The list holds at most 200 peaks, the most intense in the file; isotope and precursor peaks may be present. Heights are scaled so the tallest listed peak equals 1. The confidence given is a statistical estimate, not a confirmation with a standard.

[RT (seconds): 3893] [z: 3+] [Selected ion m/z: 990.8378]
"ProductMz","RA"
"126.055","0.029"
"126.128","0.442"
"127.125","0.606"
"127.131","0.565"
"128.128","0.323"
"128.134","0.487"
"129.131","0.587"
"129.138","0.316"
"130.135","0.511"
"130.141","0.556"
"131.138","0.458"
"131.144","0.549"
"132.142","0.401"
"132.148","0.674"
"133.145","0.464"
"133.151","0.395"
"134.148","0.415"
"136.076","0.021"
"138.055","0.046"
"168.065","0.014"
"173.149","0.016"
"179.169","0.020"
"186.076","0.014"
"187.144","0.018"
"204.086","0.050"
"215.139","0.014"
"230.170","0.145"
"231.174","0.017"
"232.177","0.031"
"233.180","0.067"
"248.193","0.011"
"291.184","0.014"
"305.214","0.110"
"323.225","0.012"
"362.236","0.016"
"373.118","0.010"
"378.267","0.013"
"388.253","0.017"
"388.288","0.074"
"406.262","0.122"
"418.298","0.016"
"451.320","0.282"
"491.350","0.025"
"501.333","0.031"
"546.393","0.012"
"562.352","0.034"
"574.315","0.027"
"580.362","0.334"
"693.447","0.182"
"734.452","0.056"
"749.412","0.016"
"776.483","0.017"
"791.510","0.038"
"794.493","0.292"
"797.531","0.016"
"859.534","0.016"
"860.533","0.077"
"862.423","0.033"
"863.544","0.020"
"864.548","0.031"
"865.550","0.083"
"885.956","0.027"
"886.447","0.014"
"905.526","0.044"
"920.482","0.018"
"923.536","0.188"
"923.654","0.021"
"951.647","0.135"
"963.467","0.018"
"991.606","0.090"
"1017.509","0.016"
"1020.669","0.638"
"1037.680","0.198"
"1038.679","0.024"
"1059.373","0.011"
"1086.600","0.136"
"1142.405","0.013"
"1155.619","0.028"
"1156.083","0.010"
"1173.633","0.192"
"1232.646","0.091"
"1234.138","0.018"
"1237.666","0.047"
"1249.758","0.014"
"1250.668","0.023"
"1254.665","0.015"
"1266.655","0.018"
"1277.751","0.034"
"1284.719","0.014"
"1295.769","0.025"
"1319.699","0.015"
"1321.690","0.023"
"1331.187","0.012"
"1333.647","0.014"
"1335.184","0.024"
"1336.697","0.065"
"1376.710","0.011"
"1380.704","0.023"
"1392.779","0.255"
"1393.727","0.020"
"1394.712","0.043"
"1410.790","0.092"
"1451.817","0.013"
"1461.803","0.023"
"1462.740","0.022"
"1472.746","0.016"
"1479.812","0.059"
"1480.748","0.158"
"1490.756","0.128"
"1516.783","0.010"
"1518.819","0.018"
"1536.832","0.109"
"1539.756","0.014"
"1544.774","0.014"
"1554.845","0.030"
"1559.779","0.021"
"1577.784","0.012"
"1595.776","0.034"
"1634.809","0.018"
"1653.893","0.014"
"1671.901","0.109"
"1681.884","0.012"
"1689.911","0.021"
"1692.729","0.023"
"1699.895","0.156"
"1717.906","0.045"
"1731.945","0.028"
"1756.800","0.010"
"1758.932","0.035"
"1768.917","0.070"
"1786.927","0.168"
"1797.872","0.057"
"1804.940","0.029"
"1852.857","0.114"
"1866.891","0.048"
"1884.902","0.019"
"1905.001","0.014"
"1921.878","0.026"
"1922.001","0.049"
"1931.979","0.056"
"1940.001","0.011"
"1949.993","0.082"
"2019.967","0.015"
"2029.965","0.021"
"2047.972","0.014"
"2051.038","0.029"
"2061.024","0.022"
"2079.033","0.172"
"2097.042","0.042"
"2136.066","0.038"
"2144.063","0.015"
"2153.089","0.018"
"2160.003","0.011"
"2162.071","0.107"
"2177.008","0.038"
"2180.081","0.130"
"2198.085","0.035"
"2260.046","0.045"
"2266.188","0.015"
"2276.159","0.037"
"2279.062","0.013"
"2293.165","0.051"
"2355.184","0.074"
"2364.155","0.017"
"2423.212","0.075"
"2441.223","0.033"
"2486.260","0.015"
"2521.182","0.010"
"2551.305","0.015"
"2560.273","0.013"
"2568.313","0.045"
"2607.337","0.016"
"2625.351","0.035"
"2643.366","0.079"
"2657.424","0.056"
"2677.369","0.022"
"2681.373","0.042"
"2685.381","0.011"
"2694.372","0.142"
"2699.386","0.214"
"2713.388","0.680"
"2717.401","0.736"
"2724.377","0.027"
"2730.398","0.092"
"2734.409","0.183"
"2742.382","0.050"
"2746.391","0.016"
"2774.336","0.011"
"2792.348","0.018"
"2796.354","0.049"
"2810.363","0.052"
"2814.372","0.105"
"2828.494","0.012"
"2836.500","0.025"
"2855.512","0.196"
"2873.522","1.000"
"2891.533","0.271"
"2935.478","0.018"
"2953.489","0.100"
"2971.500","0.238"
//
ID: (tmtpro)-TIK(tmtpro)S(ph)PC(cam)DSGYSYETIEK(tmtpro) - confident, 99%
PTMs: a TMTpro tag on the N-terminus, a TMTpro tag on K3, phosphorylation on S4, carbamidomethylation on C6 and a TMTpro tag on K17 | Theoretical neutral mass: 2969.4915 Da | Mass error: +0.0 ppm | Bonds covered: 14 of 16 | Protein: Microtubule-associated protein 1B (Map1b, P15205) | Protein positions: 1905-1921 | Observed mass: 2969.492 Da
Annotated peaks: reporter ion = 126.128 | reporter ion = 127.125 | reporter ion = 127.131 | reporter ion = 128.128 | reporter ion = 128.134 | reporter ion = 129.131 | reporter ion = 129.138 | reporter ion = 130.135 | reporter ion = 130.141 | reporter ion = 131.138 | reporter ion = 131.144 | reporter ion = 132.142 | reporter ion = 132.148 | reporter ion = 133.145 | reporter ion = 133.151 | reporter ion = 134.148 | imm(Y) = 136.076 | internal-TI-CO = 187.144 | internal-TI = 215.139 | cleaved tag = 305.214 | internal-PC(cam)D = 373.118 | a1 = 378.267 | b1 = 406.262 | y1 = 451.320 | a2 = 491.350 | b2-H2O = 501.333 | internal-IK(tmtpro) = 546.393 | y2-H2O = 562.352 | y2 = 580.362 | y3 = 693.447 | y4-H2O = 776.483 | y4 = 794.493 | y5-H2O = 905.526 | y5 = 923.536 | a3 = 923.654 | b3 = 951.647 | b4-H3PO4 = 1020.669 | y6 = 1086.600 | y7-H2O = 1155.619 | y7 = 1173.633 | y16-H3PO4++ = 1234.138 | b6-H3PO4 = 1277.751 | y8 = 1336.697 | b7-H3PO4 = 1392.779 | y9 = 1393.727 | y10-H2O = 1462.740 | b7-H2O = 1472.746 | b8-H3PO4 = 1479.812 | y10 = 1480.748 | b7 = 1490.756 | b9-H3PO4 = 1536.832 | b8-H2O = 1559.779 | b8 = 1577.784 | y11 = 1595.776 | b9 = 1634.809 | b10-H3PO4 = 1699.895 | b11-H3PO4 = 1786.927 | b10 = 1797.872 | y13 = 1852.857 | b11-H2O = 1866.891 | b11 = 1884.902 | y14-H3PO4 = 1921.878 | b12-H3PO4 = 1949.993 | a12 = 2019.967 | b12-H2O = 2029.965 | b12 = 2047.972 | b13-H3PO4 = 2079.033 | b13 = 2177.008 | b14-H3PO4 = 2180.081 | b14-H2O = 2260.046 | b15-H3PO4 = 2293.165

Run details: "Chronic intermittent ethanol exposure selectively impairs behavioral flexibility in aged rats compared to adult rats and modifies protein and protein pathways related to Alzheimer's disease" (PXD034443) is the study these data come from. In terms of species, the sample is from Rattus norvegicus. Conditions of this sample: material: hippocampus; time: young adult (8 weeks old at start); tmt mix: ethanol gavage and water gavage rats; fraction: 22. The digesting enzyme was trypsin. Spectra were acquired on Q Exactive HF.